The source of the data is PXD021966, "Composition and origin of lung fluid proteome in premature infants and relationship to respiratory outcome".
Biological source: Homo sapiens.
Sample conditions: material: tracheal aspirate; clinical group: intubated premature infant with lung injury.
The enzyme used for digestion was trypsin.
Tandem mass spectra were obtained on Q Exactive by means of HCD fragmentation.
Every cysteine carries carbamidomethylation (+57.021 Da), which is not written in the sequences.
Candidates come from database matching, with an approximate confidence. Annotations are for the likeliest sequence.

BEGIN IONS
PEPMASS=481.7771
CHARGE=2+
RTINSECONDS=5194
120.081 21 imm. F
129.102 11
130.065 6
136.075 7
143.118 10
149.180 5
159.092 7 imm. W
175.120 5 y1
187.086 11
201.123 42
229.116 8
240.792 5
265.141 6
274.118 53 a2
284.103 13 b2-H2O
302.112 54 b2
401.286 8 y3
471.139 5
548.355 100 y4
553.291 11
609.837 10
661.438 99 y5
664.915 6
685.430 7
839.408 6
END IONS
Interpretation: DWIFLLR
Probability correct: 95%
Modifications: none | Calculated mass: 961.5385 Da | Bonds covered: 4 of 6 | Neutral mass: 961.540 Da | Cleavage: one end was not made by the enzyme